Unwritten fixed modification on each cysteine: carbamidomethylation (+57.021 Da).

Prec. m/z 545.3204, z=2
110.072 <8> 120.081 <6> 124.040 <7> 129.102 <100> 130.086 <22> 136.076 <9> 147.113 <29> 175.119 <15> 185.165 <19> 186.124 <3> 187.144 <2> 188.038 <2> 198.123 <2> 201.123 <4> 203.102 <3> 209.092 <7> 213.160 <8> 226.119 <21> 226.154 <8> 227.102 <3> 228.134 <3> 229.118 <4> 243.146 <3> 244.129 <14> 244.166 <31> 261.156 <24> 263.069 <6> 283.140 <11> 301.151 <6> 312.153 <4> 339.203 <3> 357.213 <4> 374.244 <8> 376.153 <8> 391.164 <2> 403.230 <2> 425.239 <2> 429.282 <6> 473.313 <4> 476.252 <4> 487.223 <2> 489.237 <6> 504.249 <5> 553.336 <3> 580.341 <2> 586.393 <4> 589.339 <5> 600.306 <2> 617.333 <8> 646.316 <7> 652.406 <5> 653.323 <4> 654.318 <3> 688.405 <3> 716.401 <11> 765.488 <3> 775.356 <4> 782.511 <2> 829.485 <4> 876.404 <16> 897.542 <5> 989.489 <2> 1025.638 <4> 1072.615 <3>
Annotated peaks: 129.102 is y(1)-18; 147.113 is y(1); 261.156 is y(2); 130.086 is y(1)-17; 226.119 is b(2)-18; 244.129 is b(2); 716.401 is b(6); 617.333 is b(5); 376.153 is internal DM[Oxidation]I; 489.237 is internal DM[Oxidation]IL; 504.249 is b(4); 652.406 is b(6)-64; 589.339 is a(5); 897.542 is y(8)-64; 476.252 is a(4); 473.313 is y(4); 586.393 is y(5); 357.213 is y(3)-17; 829.485 is b(7); 688.405 is a(6); 765.488 is b(7)-64; 227.102 is b(2)-17; 553.336 is b(5)-64; 243.146 is y(2)-18; 391.164 is b(3); 600.306 is b(5)-17; 782.511 is y(7)-64; 487.223 is b(4)-17
Potential peptides:
  KDM[Oxidation]ILVLNK (prob. 0.99)
PTMs: oxidation on M3; Calculated monoisotopic mass: 1088.6264 Da; Matched intensity: 56%; Order not fixed by the main ion series: K1-D2

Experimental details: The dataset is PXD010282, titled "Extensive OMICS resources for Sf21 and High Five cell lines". The study covers Spodoptera frugiperda and Trichoplusia ni. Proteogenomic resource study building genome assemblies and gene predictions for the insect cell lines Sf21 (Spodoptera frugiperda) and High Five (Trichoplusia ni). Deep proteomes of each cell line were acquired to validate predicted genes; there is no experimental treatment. Conditions of this sample: strain: Sf21; material: cells; extract: tryptic peptides, high pH reversed-phase prefractionated; method: MaxQuant Andromeda peak list, HCD FTMS. Digestion enzyme: trypsin. Where isotope peaks gave a fragment's charge, it was converted to its singly charged m/z.